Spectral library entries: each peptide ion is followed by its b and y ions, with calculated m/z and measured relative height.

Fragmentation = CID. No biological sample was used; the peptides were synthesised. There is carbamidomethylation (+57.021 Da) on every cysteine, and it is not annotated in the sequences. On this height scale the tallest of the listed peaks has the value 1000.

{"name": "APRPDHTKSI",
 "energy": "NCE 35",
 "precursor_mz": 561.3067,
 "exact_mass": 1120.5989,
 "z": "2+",
 "mass_to_charge": [325.20, 337.67, 347.23, 388.20, 448.28, 452.24, 477.26, 495.76, 525.79, 537.28, 585.34, 674.34, 775.38, 797.42, 903.48],
 "RelativeIntensity": [34, 45, 68, 125, 57, 1000, 23, 500, 11, 398, 193, 273, 170, 23, 34],
 "ion": ["b3", "b6++", "y3", "b7++", "y4", "b8++", "y8++", "b9++", "y9++", "b5", "y5", "b6", "b7", "y7", "b8"]}

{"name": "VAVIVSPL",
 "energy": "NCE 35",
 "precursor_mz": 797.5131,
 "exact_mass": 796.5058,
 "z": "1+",
 "mass_to_charge": [229.15, 270.18, 316.19, 383.27, 415.26, 482.33, 528.34, 569.37, 627.41, 666.42],
 "RelativeIntensity": [24, 47, 47, 341, 47, 459, 71, 1000, 35, 118],
 "ion": ["y2", "b3", "y3", "b4", "y4", "b5", "y5", "b6", "y6", "b7"]}

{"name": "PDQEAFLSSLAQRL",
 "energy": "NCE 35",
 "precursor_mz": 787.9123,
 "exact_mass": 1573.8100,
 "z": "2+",
 "mass_to_charge": [288.20, 341.15, 416.26, 470.19, 487.30, 541.23, 600.38, 681.87, 687.41, 688.29, 722.36, 739.39, 774.45, 801.38, 887.53, 888.41, 975.44, 1034.60, 1088.53, 1105.64, 1159.56, 1234.68, 1287.62, 1362.74, 1477.76],
 "RelativeIntensity": [90, 170, 160, 180, 440, 220, 230, 90, 520, 410, 470, 20, 1000, 210, 790, 390, 60, 810, 80, 420, 90, 170, 80, 50, 30],
 "ion": ["y2", "b3", "y3", "b4", "y4", "b5", "y5", "y12++", "y6", "b6", "b13++", "y13++", "y7", "b7", "y8", "b8", "b9", "y9", "b10", "y10", "b11", "y11", "b12", "y12", "y13"]}

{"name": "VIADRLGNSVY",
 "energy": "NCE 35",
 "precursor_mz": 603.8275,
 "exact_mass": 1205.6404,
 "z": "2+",
 "mass_to_charge": [182.08, 213.16, 281.15, 284.20, 368.18, 399.22, 420.24, 463.76, 482.22, 497.75, 513.29, 539.25, 554.29, 555.32, 652.33, 668.41, 725.43, 808.43, 839.47, 923.46, 926.51, 994.50, 1025.57],
 "RelativeIntensity": [122, 149, 108, 41, 68, 68, 68, 257, 81, 95, 1000, 108, 41, 176, 108, 230, 149, 68, 311, 149, 432, 838, 622],
 "ion": ["y1", "b2", "y2", "b3", "y3", "b4", "b8++", "b9++", "y4", "y9++", "b10++", "y5", "y10++", "b5", "y6", "b6", "b7", "y7", "b8", "y8", "b9", "y9", "b10"]}

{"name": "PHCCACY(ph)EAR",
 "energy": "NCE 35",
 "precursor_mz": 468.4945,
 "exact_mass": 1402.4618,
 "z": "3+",
 "mass_to_charge": [175.12, 188.10, 235.12, 246.16, 278.09, 309.62, 313.61, 375.20, 389.63, 393.63, 395.15, 425.15, 505.17, 515.14, 555.18, 579.66, 585.18, 615.18, 618.23, 626.22, 653.71, 778.26, 786.25, 849.30],
 "RelativeIntensity": [90, 10, 140, 200, 20, 50, 180, 310, 1000, 450, 180, 320, 150, 150, 170, 180, 210, 80, 900, 490, 90, 350, 60, 20],
 "ion": ["y1", "y3++", "b2", "y2", "b4++", "y4++", "b5++", "y3", "y5++", "b6++", "b3", "y6++", "y7++", "b7++", "b4", "b8++", "y8++", "b9++", "y4", "b5", "y9++", "y5", "b6", "y6"]}

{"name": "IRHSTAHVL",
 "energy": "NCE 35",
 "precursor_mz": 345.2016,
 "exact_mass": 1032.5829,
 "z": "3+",
 "mass_to_charge": [132.10, 204.13, 231.17, 247.65, 270.19, 298.17, 314.18, 333.69, 382.71, 402.22, 407.25, 439.27, 451.75, 460.76, 540.31, 627.35, 666.37],
 "RelativeIntensity": [70, 80, 100, 40, 20, 20, 50, 1000, 10, 860, 140, 60, 370, 400, 30, 20, 50],
 "ion": ["y1", "b3++", "y2", "b4++", "b2", "b5++", "y6++", "b6++", "y7++", "b7++", "b3", "y4", "b8++", "y8++", "y5", "y6", "b6"]}

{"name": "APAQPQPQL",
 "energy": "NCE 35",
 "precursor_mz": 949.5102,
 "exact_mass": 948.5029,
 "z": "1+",
 "mass_to_charge": [357.21, 368.19, 465.25, 485.27, 582.32, 593.30, 690.36, 710.38, 781.42, 818.42, 878.47],
 "RelativeIntensity": [880, 140, 40, 20, 1000, 810, 30, 80, 20, 230, 70],
 "ion": ["y3", "b4", "b5", "y4", "y5", "b6", "b7", "y6", "y7", "b8", "y8"]}

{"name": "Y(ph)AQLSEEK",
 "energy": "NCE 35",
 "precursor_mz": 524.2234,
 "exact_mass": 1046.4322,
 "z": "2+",
 "mass_to_charge": [276.16, 303.16, 315.07, 367.19, 402.71, 405.20, 443.13, 492.23, 556.22, 605.31, 643.25, 733.37, 772.29, 804.41, 901.33],
 "RelativeIntensity": [100, 20, 400, 50, 40, 120, 440, 920, 480, 1000, 60, 550, 80, 50, 210],
 "ion": ["y2", "y5++", "b2", "y6++", "y7++", "y3", "b3", "y4", "b4", "y5", "b5", "y6", "b6", "y7", "b7"]}

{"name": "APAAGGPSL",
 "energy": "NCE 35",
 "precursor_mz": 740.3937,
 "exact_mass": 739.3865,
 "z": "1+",
 "mass_to_charge": [240.13, 311.17, 316.19, 368.19, 373.21, 425.21, 430.23, 501.27, 522.27, 572.30, 609.30, 669.36],
 "RelativeIntensity": [100, 160, 380, 330, 110, 940, 510, 1000, 50, 230, 520, 360],
 "ion": ["b3", "b4", "y3", "b5", "y4", "b6", "y5", "y6", "b7", "y7", "b8", "y8"]}

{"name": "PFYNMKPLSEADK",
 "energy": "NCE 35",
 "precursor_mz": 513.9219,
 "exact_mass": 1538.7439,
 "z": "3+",
 "mass_to_charge": [147.11, 245.13, 262.14, 331.67, 333.18, 380.20, 391.19, 408.19, 439.72, 444.25, 462.22, 496.26, 522.23, 539.77, 549.25, 566.79, 604.29, 639.81, 648.32, 653.28, 662.34, 697.33, 721.85, 759.39, 781.37, 878.42, 887.48],
 "RelativeIntensity": [70, 160, 30, 10, 70, 460, 50, 80, 50, 80, 60, 710, 70, 20, 200, 80, 80, 50, 1000, 260, 100, 230, 570, 780, 190, 10, 30],
 "ion": ["y1", "b2", "y2", "y6++", "y3", "y7++", "b6++", "b3", "b7++", "y8++", "y4", "b8++", "b4", "b9++", "y5", "y10++", "b10++", "b11++", "y11++", "b5", "y6", "b12++", "y12++", "y7", "b6", "b7", "y8"]}

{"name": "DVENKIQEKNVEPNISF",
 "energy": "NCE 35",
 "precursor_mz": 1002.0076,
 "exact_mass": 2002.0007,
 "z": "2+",
 "mass_to_charge": [458.19, 524.28, 542.79, 577.30, 586.28, 699.37, 706.34, 713.86, 762.39, 773.42, 805.41, 819.41, 827.43, 830.44, 875.95, 894.96, 919.45, 944.49, 956.47, 1047.55, 1084.56, 1176.59, 1198.61, 1297.67, 1304.65, 1417.73, 1426.72],
 "RelativeIntensity": [20, 10, 10, 490, 50, 180, 90, 20, 30, 30, 30, 110, 110, 80, 430, 50, 250, 190, 140, 150, 160, 130, 40, 320, 120, 120, 1000],
 "ion": ["b4", "y9++", "b9++", "y5", "b5", "b6", "y6", "b12++", "b13++", "y13++", "y7", "b14++", "b7", "y14++", "b15++", "y15++", "y8", "y16++", "b8", "y9", "b9", "y10", "b10", "b11", "y11", "y12", "b12"]}

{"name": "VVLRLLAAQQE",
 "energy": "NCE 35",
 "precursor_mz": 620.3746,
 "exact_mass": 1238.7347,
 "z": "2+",
 "mass_to_charge": [199.14, 276.12, 312.23, 404.18, 464.76, 468.33, 475.21, 482.82, 521.31, 546.25, 546.85, 570.84, 581.41, 659.34, 694.50, 765.53, 772.42, 836.57, 928.52, 964.63, 1041.61, 1092.69],
 "RelativeIntensity": [30, 230, 20, 230, 30, 90, 470, 130, 80, 600, 620, 70, 260, 90, 1000, 920, 70, 790, 30, 500, 60, 40],
 "ion": ["b2", "y2", "b3", "y3", "y8++", "b4", "y4", "b9++", "y9++", "y5", "b10++", "y10++", "b5", "y6", "b6", "b7", "y7", "b8", "y8", "b9", "y9", "b10"]}

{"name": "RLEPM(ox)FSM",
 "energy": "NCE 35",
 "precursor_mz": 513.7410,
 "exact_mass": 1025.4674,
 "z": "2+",
 "mass_to_charge": [150.06, 237.09, 270.19, 384.16, 395.70, 399.24, 439.22, 496.29, 628.25, 643.32, 790.39, 877.42],
 "RelativeIntensity": [128, 231, 51, 179, 461, 820, 1000, 179, 692, 282, 461, 820],
 "ion": ["y1", "y2", "b2", "y3", "b6++", "b3", "b7++", "b4", "y5", "b5", "b6", "b7"]}

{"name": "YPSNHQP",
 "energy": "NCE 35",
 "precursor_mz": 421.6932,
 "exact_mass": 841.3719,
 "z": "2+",
 "mass_to_charge": [244.13, 248.12, 261.12, 291.64, 340.16, 348.16, 364.16, 381.19, 462.20, 495.23, 582.26, 599.26, 679.32, 727.32],
 "RelativeIntensity": [40, 20, 320, 60, 1000, 40, 870, 130, 30, 70, 650, 260, 280, 750],
 "ion": ["y2", "y4++", "b2", "y5++", "y6++", "b3", "b6++", "y3", "b4", "y4", "y5", "b5", "y6", "b6"]}